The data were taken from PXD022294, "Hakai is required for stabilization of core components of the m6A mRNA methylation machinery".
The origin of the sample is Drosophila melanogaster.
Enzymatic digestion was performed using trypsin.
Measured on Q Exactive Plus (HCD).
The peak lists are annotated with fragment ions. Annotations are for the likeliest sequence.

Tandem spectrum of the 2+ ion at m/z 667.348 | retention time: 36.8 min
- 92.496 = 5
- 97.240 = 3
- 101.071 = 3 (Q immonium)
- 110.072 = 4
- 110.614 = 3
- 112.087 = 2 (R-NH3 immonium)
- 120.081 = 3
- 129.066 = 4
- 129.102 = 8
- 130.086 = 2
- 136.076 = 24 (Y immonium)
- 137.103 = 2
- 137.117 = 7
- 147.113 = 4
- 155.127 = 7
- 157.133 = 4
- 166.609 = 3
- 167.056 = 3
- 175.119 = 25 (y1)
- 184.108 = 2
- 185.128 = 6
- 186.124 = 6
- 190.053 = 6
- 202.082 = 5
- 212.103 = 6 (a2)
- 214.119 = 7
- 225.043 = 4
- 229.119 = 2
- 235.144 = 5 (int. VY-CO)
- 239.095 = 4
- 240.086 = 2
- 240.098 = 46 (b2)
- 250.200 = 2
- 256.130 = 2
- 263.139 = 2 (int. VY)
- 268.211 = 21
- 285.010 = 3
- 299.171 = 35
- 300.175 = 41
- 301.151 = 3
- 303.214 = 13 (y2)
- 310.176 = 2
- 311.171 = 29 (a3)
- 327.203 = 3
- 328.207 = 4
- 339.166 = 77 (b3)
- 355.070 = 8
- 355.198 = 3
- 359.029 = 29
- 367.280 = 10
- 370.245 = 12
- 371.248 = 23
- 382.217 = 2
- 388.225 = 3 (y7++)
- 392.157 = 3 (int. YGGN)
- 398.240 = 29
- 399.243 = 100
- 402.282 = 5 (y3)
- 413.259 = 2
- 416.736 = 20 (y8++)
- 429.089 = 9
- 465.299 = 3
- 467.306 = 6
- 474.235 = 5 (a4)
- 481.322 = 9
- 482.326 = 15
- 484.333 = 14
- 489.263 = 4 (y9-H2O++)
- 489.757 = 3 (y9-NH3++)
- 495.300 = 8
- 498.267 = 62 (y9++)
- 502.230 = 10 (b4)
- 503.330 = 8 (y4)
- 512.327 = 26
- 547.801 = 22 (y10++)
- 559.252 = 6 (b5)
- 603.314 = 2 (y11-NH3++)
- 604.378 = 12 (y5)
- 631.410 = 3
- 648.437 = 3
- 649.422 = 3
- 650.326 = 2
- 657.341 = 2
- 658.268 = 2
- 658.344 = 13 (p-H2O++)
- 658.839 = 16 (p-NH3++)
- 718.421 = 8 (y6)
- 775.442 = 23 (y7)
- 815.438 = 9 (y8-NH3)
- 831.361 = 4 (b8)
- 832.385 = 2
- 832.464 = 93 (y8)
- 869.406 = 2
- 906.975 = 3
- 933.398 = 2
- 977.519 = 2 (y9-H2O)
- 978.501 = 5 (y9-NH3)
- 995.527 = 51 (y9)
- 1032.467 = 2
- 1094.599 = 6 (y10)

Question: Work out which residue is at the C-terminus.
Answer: That is arginine (R).

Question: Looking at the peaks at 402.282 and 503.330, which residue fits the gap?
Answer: The separation is 101.048, consistent with threonine (T) at residue mass 101.048.

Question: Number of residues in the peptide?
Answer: 12 residues.

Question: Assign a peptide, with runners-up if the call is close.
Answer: [Gln->pyro-Glu]-QQVYGGNTTVKR - confident

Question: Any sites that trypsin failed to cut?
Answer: The peptide has 1, after K11.

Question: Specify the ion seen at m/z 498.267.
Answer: m/z 498.267 is due to y9++, that is, the last 9 residues (YGGNTTVKR), charge 2+.